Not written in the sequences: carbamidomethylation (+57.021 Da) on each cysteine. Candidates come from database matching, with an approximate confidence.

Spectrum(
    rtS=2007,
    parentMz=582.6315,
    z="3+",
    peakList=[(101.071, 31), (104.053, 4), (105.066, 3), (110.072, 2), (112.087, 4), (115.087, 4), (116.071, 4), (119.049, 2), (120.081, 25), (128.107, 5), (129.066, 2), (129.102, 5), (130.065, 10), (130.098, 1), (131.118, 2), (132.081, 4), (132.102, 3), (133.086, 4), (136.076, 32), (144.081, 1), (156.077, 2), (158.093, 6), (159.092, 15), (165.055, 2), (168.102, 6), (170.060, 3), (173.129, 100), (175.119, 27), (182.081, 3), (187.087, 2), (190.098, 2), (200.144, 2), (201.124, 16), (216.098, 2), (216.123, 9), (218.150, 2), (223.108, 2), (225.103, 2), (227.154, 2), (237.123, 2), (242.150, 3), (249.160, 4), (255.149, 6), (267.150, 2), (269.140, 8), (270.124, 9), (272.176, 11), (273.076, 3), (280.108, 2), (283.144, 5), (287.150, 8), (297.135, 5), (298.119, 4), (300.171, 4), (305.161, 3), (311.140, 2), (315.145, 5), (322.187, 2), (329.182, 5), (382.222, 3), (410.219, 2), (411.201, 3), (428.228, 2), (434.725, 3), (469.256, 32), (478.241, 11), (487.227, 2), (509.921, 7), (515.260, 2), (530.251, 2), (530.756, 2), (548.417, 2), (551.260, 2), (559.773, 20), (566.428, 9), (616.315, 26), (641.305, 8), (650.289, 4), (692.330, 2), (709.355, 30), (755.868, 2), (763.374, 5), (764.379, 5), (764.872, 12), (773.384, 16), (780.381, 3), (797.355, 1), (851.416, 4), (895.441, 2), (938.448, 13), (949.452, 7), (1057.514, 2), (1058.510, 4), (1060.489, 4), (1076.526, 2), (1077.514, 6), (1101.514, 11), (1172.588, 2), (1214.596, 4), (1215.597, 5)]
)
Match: SLQWLYSARGDFFR
Estimated probability: 0.99
Elemental formula: C82H116N22O21; Calculated mass: 1744.8685 Da; Organism: Homo sapiens; Stretches of unproven order: S1-L2, A8-R9, G10-D11
Annotated peaks: [(175.119, "y(1)"), (322.187, "y(2)"), (469.256, "y(3)"), (641.305, "y(5)"), (434.725, "y(7)^2+"), (478.241, "y(8)^2+"), (559.773, "y(9)^2+"), (616.315, "y(10)^2+"), (709.355, "y(11)^2+"), (773.384, "y(12)^2+"), (201.124, "b(2)"), (329.182, "b(3)"), (515.260, "b(4)"), (158.093, "y(1)-17"), (305.161, "y(2)-17"), (780.381, "y(6)-17"), (851.416, "y(7)-17"), (938.448, "y(8)-17"), (1101.514, "y(9)-17"), (551.260, "y(9)-17^2+"), (1214.596, "y(10)-17"), (764.379, "y(12)-18^2+"), (764.872, "y(12)-17^2+"), (173.129, "a(2)"), (242.150, "internal LQ"), (272.176, "internal WL-28"), (287.150, "internal QW-28"), (300.171, "internal WL"), (315.145, "internal QW"), (428.228, "internal LQW"), (101.071, "imm. Q"), (112.087, "imm. R-17"), (120.081, "imm. F"), (136.076, "imm. Y"), (159.092, "imm. W"), (1215.597, "y(10)-17 isotope")]

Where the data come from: Origin (species): Homo sapiens. Precursors were fragmented using HCD.